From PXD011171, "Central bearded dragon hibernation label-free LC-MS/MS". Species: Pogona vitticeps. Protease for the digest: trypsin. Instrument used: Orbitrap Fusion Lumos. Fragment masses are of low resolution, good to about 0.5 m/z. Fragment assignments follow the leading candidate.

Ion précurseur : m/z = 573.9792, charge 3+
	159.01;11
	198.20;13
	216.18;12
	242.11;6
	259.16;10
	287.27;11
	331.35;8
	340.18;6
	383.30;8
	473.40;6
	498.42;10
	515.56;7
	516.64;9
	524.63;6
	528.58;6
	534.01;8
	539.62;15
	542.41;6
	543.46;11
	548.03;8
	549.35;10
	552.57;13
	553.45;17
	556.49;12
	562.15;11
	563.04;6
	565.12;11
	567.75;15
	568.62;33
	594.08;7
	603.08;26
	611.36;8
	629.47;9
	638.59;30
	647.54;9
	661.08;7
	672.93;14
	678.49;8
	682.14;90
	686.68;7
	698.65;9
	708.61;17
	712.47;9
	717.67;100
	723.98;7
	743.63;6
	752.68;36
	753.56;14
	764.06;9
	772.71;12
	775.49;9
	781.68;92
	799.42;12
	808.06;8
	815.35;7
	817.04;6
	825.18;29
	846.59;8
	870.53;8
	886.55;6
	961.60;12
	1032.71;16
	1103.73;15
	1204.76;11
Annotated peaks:
y3: 331.35
y6: 647.54
y7: 775.49
y8: 846.59
y9: 961.60
y10: 1032.71
y11: 1103.73
y11(2+): 552.57
y12: 1204.76
y12(2+): 603.08
y13(2+): 638.59
y14(2+): 682.14
y15(2+): 717.67
y16(2+): 752.68
y17(2+): 781.68
y18(2+): 825.18
b2: 159.01
b3: 216.18
b4: 287.27
y2-H2O: 242.11
y11-H2O(2+): 543.46
y12-H2O(2+): 594.08
y15-H2O(2+): 708.61
y17-H2O(2+): 772.71
b3-H2O: 198.20
b5-H2O: 340.18
b7-H2O: 498.42
y6-H2O or y13-H2O(2+): 629.47
Peptide matches: {"ASGAASATAADAKKTSALK": "99%"}
Modified residues: none | Elemental formula: C71H126N22O27 | Calculated monoisotopic mass: 1718.9163 Da | Matched intensity: 64% | Backbone bonds with an ion: 14 of 18 | Protein: Microtubule-associated protein (LOC110082539, A0ABM5GME4) | Protein's organism: Pogona vitticeps | Observed mass: 1718.916 Da